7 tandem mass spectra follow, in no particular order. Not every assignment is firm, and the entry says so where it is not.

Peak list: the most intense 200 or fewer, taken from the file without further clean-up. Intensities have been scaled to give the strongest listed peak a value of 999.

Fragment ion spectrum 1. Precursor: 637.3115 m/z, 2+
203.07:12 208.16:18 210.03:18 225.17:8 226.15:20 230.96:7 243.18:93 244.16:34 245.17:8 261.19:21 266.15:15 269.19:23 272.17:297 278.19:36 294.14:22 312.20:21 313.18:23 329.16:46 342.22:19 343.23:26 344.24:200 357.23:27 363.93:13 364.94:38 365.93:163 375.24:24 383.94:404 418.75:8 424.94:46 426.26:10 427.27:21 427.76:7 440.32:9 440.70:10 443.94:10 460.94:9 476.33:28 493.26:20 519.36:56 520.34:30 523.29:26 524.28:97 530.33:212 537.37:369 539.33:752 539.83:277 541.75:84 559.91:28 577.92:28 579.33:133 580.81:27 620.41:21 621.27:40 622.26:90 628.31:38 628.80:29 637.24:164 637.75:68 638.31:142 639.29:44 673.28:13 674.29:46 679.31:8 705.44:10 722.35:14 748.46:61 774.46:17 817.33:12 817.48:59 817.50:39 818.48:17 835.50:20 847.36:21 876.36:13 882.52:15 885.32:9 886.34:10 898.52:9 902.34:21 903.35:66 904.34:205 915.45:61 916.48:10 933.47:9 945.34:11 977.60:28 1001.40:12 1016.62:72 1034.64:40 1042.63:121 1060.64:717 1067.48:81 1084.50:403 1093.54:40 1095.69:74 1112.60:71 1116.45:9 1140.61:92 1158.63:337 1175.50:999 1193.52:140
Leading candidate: QK[Label:2H(4)]S[Phospho]QT[Phospho]PPR[Label:13C(6)]R[Label:13C(6)] (medium, 80%)
Peak assignments: 243.18 b2-H2O, 244.16 b2-NH3, 261.19 b2, 269.19 y4^2, 440.32 y3, 519.36 y4-H2O, 520.34 y4-NH3, 537.37 y4, 620.41 y5-H3PO4, 628.31 prec-H2O^2, 628.80 prec-NH3^2, 748.46 y6-H3PO4, 915.45 y7-H3PO4

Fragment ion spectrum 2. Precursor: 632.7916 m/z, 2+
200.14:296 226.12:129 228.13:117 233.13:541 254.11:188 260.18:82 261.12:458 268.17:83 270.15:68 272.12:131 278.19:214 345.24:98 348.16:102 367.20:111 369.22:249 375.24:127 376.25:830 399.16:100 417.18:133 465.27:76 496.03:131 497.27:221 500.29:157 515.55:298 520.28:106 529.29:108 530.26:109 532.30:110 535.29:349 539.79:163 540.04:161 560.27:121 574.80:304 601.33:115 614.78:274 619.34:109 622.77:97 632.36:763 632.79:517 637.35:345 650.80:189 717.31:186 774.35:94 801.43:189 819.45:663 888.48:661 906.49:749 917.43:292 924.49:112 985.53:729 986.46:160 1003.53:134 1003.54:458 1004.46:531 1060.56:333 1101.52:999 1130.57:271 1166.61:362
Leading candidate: YPSSISSS[Phospho]PQK[Label:2H(4)] (low, 55%); or YPSSISS[Phospho]SPQK[Label:2H(4)] (very low, 20%); or YPSSIS[Phospho]SSPQK[Label:2H(4)] (very low, 15%); or YPSS[Phospho]ISSSPQK[Label:2H(4)] (very low, 10%)
Localization is not certain.
Organism: Homo sapiens
Peak assignments for the first candidate: 226.12 int. PQ, 233.13 a2, 254.11 int. PSS-H2O, 261.12 b2, 272.12 int. PSS, 348.16 b3, 376.25 y3, 417.18 b4-H2O, 530.26 b5-H2O, 532.30 y5-H3PO4, 619.34 y6-H3PO4, 632.79 prec^2, 717.31 y6, 819.45 y8-H3PO4, 906.49 y9-H3PO4, 917.43 y8, 986.46 y9-H2O, 1003.54 y10-H3PO4, 1004.46 y9, 1101.52 y10

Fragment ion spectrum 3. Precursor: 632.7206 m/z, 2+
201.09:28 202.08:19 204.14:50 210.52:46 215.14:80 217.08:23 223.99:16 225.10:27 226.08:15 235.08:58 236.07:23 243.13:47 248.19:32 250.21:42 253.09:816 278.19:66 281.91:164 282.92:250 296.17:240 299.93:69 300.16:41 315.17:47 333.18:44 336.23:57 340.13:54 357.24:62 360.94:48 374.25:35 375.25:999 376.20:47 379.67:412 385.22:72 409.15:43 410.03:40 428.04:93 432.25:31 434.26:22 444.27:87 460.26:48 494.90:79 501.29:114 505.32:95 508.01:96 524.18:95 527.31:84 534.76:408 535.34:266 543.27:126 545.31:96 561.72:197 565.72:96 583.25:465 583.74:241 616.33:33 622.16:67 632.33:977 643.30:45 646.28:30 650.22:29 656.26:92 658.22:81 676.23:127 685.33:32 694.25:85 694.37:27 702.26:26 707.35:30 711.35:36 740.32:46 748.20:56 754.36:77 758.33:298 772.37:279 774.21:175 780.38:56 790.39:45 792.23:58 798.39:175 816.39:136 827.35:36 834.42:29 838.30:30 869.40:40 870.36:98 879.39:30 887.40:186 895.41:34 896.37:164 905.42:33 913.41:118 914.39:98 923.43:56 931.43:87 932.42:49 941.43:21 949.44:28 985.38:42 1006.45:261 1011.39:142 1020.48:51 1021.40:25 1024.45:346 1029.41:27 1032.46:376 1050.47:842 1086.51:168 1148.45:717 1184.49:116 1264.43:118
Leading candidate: HDSS[Phospho]DTS[Phospho]PPR[Label:13C(6)] (fairly high, 95%)
Organism: Homo sapiens
Peak assignments: 225.10 a2, 235.08 b2-H2O, 253.09 b2, 278.19 y2, 340.13 b3, 357.24 y3-H2O, 375.25 y3, 379.67 y6^2, 409.15 b4-H3PO4, 444.27 y4-H3PO4, 524.18 b5-H3PO4, 545.31 y5-H3PO4, 583.74 prec-H3PO4^2, 622.16 b5, 643.30 y5, 740.32 y6-H2O, 758.33 y6, 792.23 b7-H3PO4, 827.35 y7-H3PO4, 914.39 y8-H3PO4, 1029.41 y9-H3PO4

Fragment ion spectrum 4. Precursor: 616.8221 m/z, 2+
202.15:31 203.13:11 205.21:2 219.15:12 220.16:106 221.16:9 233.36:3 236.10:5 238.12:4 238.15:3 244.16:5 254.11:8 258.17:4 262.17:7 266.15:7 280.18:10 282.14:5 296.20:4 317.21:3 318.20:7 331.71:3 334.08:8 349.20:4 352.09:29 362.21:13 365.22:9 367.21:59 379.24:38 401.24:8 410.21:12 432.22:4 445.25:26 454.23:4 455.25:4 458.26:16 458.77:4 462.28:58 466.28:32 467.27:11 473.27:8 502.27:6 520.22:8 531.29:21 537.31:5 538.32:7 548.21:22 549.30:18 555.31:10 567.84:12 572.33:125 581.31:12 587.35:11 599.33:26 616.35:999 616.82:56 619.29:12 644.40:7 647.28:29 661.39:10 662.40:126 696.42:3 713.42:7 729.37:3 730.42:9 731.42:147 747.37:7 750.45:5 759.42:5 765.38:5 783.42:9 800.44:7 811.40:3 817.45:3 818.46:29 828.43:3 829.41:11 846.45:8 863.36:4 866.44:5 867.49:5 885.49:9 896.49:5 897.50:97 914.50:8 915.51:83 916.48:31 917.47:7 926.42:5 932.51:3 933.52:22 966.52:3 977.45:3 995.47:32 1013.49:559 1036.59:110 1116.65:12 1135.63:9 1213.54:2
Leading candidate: SK[Label:2H(4)]PSS[Phospho]PVVSEK[Label:2H(4)] (high, 98%)
Organism: Homo sapiens
Peak assignments: 202.15 b2-H2O, 203.13 b2-NH3, 220.16 b2, 221.16 b2 iso1, 262.17 y2-H2O, 280.18 y2, 296.20 int. PVV, 317.21 b3, 331.71 y6^2, 334.08 int. PSS[Phospho]-H2O, 349.20 y3-H2O, 352.09 int. PSS[Phospho], 367.21 y3, 458.26 y9-H3PO4^2, 466.28 y4, 473.27 b5-H3PO4, 548.21 int. PSS[Phospho]PV, 616.82 prec^2, 644.40 y6-H2O, 647.28 int. PSS[Phospho]PVV, 662.40 y6, 731.42 y7-H3PO4, 811.40 y7-H2O, 818.46 y8-H3PO4, 829.41 y7, 866.44 b8, 915.51 y9-H3PO4, 995.47 y9-H2O, 1013.49 y9

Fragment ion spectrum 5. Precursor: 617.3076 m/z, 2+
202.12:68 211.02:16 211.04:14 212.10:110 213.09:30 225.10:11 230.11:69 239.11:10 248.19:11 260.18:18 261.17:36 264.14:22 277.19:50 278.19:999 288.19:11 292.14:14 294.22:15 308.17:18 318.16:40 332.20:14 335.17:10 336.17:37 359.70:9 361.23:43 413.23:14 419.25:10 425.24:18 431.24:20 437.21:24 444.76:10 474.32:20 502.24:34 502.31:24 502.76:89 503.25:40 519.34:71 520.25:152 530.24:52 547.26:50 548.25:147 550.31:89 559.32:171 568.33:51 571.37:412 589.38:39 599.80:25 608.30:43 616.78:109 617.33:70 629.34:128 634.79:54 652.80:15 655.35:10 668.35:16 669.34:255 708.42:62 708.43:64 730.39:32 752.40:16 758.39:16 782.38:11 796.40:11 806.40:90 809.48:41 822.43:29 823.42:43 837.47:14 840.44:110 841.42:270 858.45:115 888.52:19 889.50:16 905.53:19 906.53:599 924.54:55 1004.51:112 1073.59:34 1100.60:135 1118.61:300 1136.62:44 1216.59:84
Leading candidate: QTPTHPLT[Phospho]PR[Label:13C(6)] (high, 99%)
Organism: Homo sapiens
Peak assignments: 202.12 a2, 212.10 b2-H2O, 213.09 b2-NH3, 230.11 b2, 239.11 int. TH, 260.18 y2-H2O, 261.17 y2-NH3, 278.19 y2, 318.16 int. PTH-H2O, 335.17 y5^2, 336.17 int. PTH, 361.23 y3-H3PO4, 474.32 y4-H3PO4, 502.76 y8^2, 547.26 b5-H2O, 548.25 b5-NH3, 568.33 prec-H3PO4^2, 571.37 y5-H3PO4, 608.30 prec-H2O^2, 669.34 y5, 708.43 y6-H3PO4, 758.39 b7-NH3, 806.40 y6, 809.48 y7-H3PO4, 858.45 b8-H3PO4, 906.53 y8-H3PO4, 1004.51 y8

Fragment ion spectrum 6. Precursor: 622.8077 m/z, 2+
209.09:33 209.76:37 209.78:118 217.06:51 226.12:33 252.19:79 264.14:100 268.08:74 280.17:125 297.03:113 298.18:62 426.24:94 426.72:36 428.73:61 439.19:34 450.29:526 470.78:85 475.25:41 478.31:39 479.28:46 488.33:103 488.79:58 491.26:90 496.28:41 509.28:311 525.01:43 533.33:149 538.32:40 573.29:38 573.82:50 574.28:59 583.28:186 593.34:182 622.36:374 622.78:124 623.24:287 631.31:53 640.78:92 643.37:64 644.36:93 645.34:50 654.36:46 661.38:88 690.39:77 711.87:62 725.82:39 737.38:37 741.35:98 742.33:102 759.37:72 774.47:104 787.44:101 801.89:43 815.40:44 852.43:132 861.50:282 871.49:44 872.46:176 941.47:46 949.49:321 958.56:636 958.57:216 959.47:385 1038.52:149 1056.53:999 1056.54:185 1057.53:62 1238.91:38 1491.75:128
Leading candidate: STPSLQT[Phospho]PTTK[Label:2H(4)] (high, 99%)
Organism: Homo sapiens
Peak assignments: 252.19 y2, 280.17 int. PSL-H2O, 298.18 int. PSL, 426.24 int. PSLQ, 450.29 y4, 533.33 y5-H3PO4, 573.82 prec-H3PO4^2, 631.31 y5, 661.38 y6-H3PO4, 741.35 y6-H2O, 742.33 y6-NH3, 759.37 y6, 774.47 y7-H3PO4, 861.50 y8-H3PO4, 872.46 y7, 941.47 y8-H2O, 958.56 y9-H3PO4, 959.47 y8, 1038.52 y9-H2O, 1056.53 y9, 1057.53 y9 iso1

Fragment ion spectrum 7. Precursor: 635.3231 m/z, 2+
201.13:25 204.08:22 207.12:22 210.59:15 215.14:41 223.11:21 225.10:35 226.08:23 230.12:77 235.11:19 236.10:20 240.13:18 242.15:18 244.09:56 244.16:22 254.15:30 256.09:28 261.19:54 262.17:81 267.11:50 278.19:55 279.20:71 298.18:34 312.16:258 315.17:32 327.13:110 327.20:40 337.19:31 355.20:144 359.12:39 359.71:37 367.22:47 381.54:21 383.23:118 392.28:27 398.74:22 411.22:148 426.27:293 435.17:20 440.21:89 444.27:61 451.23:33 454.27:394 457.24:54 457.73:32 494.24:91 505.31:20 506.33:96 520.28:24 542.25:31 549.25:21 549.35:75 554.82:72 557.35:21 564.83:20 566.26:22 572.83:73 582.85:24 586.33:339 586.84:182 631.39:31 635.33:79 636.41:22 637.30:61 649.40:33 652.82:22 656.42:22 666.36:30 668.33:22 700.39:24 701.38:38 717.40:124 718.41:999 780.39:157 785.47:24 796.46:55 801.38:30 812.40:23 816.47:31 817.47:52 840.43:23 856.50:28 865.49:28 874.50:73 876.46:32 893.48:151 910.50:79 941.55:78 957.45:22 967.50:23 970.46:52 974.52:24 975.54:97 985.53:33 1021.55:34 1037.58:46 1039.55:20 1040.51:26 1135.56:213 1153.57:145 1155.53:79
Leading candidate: T[Phospho]ITGVPDNIQK[Label:2H(4)] (fairly high, 95%)
Organism: Homo sapiens
Peak assignments: 215.14 int. IT, 242.15 int. IQ, 254.15 int. GVP, 261.19 y2-H2O, 262.17 y2-NH3, 267.11 a2, 279.20 y2, 298.18 b3-H3PO4, 312.16 int. VPD, 327.13 int. PDN, 355.20 b4-H3PO4, 359.71 y6^2, 392.28 y3, 435.17 b4-H2O, 440.21 int. PDNI, 454.27 b5-H3PO4, 506.33 y4, 586.33 prec-H3PO4^2, 666.36 b7-H3PO4, 700.39 y6-H2O, 701.38 y6-NH3, 718.41 y6, 780.39 b8-H3PO4, 817.47 y7, 874.50 y8, 893.48 b9-H3PO4, 975.54 y9, 1021.55 b10-H3PO4

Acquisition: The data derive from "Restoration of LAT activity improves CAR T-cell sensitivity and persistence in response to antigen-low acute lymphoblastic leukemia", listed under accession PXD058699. The sample under study is from Homo sapiens. The enzyme used for digestion was trypsin. The data come from Q Exactive HF-X. Where isotope peaks gave a fragment's charge, it was converted to its singly charged m/z.